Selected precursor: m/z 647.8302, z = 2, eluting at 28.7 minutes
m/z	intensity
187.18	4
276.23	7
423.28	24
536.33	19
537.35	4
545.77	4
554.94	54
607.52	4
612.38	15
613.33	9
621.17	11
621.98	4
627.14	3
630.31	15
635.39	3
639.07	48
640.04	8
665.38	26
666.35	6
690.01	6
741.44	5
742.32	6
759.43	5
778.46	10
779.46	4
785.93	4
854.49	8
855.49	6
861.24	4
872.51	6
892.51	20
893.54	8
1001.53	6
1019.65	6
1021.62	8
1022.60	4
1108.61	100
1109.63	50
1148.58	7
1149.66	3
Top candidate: SVSENLELFEK
Confidence: high, 99%
Mods: none; Elemental formula: C57H91N13O21; Precursor error: +0.5 ppm; Explained intensity: 88%; Backbone bonds with an ion: 9 of 10; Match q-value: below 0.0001; Measured neutral mass: 1293.646 Da
Annotated peaks: 276.23 (y2), 423.28 (y3), 536.33 (y4), 665.38 (y5), 778.46 (y6), 892.51 (y7), 1021.62 (y8), 1108.61 (y9), 554.94 (y9^2), 187.18 (b2), 630.31 (b6), 759.43 (b7), 872.51 (b8), 1019.65 (b9), 1148.58 (b10), 545.77 (y9-H2O^2), 612.38 (b6-H2O), 741.44 (b7-H2O), 742.32 (b7-NH3), 854.49 (b8-H2O), 1001.53 (b9-H2O), 639.07 (precursor-H2O^2), 537.35 (y4 M+1), 666.35 (y5 M+1), 779.46 (y6 M+1), 893.54 (y7 M+1), 1022.60 (y8 M+1), 1109.63 (y9 M+1), 1149.66 (b10 M+1)

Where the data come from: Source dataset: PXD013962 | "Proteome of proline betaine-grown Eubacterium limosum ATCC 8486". Sample source (organism): Eubacterium limosum. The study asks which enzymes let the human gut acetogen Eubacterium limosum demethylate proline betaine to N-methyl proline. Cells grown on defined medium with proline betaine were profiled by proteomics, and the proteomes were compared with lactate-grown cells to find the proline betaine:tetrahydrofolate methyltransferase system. The sample: strain: ATCC 8486; material: cells; medium: defined medium with 50 mM proline betaine; treatment: growth substrate proline betaine. Protein cleavage by trypsin. Spectrometer: Orbitrap Fusion. Low-resolution MS/MS; allow 0.5 m/z on fragment masses.